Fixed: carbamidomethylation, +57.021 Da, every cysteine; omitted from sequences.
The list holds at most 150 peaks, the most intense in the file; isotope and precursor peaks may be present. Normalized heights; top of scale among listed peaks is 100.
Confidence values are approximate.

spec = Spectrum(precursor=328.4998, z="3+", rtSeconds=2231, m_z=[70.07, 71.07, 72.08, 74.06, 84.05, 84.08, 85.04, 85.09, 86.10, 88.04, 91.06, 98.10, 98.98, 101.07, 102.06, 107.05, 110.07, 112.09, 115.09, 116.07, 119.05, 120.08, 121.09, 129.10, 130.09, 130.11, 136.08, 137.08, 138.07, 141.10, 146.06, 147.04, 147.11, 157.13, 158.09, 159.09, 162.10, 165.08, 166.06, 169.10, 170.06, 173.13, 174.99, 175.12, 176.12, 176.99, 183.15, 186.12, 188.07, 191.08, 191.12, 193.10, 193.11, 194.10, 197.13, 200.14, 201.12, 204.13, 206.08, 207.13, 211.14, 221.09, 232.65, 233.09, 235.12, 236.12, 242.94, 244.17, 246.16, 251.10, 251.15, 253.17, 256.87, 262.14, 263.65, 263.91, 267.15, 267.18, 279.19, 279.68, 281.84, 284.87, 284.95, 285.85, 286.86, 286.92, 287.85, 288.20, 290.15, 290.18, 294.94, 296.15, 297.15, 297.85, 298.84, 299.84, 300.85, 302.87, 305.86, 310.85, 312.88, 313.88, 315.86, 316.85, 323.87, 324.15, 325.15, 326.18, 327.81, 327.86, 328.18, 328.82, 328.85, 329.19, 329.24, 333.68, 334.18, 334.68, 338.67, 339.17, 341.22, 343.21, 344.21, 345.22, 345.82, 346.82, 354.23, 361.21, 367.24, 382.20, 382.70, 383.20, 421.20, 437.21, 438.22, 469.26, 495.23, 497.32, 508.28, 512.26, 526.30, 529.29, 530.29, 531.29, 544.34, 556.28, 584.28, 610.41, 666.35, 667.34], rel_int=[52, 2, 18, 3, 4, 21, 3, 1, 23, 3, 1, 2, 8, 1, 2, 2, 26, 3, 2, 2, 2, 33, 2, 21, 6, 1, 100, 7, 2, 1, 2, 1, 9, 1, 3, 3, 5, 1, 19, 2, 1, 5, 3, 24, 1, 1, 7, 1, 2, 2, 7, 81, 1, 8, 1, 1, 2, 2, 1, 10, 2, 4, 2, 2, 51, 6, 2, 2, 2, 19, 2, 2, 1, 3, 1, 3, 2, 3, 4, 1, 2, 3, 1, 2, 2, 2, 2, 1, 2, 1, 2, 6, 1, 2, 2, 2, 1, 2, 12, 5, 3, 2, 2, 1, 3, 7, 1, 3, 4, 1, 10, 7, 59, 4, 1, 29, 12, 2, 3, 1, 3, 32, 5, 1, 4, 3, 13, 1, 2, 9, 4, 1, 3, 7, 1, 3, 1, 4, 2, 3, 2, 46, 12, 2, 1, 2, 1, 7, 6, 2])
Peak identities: y1 175.12; y2 246.16; y3 343.21; y4 529.29; y5 666.35; y5++ 333.68; y6++ 382.20; b2 221.09; y1-NH3 158.09; y3-NH3 326.18; y4-NH3 512.26; a2 193.10; internal PA-CO 141.10; internal PA 169.10; internal PH-CO 207.13; internal PH 235.12; internal HW-CO 296.15; internal HW 324.15; internal PHW 421.20; imm P 70.07; imm H 110.07; imm R-NH3 112.09; imm Y 136.08; imm W 159.09; imm P isotope 71.07; imm Y isotope 137.08; y1 isotope 176.12; a2 isotope 194.10; internal PH isotope 236.12; internal HW-CO isotope 297.15; internal HW isotope 325.15; y5++ isotope 334.18; y5++ 2nd isotope 334.68; y3 isotope 344.21; y6++ isotope 382.70; y6++ 2nd isotope 383.20; y4 isotope 530.29
Putative peptide: GYPHWPAR [confident]
Chemical formula: C47H62N14O10; Mass error: +0.2 ppm; Intensity explained: 53%; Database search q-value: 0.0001; Neutral mass: 982.478 Da; Order not shown by the fragments: G1-Y2

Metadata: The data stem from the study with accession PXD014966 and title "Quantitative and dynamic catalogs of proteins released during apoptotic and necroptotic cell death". The sample was taken from Homo sapiens. The sample: time: 7 h; method: label-free. Proteins were cut into peptides with trypsin. Fragmentation used: HCD.